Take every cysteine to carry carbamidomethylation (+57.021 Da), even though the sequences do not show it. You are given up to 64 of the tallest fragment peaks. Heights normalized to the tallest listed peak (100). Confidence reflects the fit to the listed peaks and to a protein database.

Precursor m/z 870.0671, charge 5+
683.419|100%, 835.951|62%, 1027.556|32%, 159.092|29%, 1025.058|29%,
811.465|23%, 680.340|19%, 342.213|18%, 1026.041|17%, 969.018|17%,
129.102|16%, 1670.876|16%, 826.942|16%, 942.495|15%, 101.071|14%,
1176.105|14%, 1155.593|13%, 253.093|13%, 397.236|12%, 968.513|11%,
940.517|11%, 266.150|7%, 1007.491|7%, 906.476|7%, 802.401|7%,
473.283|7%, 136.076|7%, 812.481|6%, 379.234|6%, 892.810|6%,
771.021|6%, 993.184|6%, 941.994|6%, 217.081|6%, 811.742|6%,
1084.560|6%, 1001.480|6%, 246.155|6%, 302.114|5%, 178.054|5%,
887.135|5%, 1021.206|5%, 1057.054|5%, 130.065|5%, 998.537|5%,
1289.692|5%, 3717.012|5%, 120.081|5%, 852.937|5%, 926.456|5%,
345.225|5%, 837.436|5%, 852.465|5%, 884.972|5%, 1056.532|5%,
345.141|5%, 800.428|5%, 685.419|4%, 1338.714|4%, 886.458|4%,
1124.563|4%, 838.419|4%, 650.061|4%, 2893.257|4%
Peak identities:
* 246.155 = y2
* 345.225 = y3
* 473.283 = y4
* 683.419 = y6
* 342.213 = y6²⁺
* 811.465 = y7
* 940.517 = y8
* 1027.556 = y9
* 1155.593 = y10
* 906.476 = y16²⁺
* 941.994 = y17²⁺
* 998.537 = y18²⁺
* 1289.692 = y23²⁺
* 800.428 = b15²⁺
* 1670.876 = b16
* 835.951 = b16²⁺
* 968.513 = b19²⁺
* 1025.058 = b20²⁺
* 852.465 = b8-NH3
* 826.942 = b16-H2O²⁺
* 217.081 = internal ES
* 266.150 = internal APP
* 302.114 = internal WD
* 345.141 = internal QSE
* 379.234 = internal LAPP
* 680.340 = internal PPALWD
* 101.071 = imm Q
* 159.092 = imm W
* 942.495 = y17²⁺+i
* 969.018 = b19²⁺+i
Peptide candidates: {"KINELTGIKESDTGLAPPALWDLAADKQTLQSEQPLQVAR as its M+1 isotope": "90%"}
Molecular formula: C191H314N52O63; Theoretical neutral mass: 4344.2965 Da; Explained intensity: 69%; Taxon: Homo sapiens; Neutral mass: 4345.299 Da (M+1 peak); Order not shown by the fragments: K1-L15, P18-A19, W21-D22, A25-L30, P35-L36, A39-R40

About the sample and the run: Species sampled: Homo sapiens. A method paper presenting a Bayesian model for differential expression in labelling-based quantitative proteomics, which analyses peptide-level ratios. These runs belong to a benchmark in which the UPS1 standard protein mixture was spiked in at different amounts, so the differential expression states are known. The sample: material: UPS1 protein standard spike-in; dose: 100 fmol UPS1; method: Q Exactive shotgun LC-MS/MS. Enzyme: trypsin. For these spectra the fragmentation method was HCD.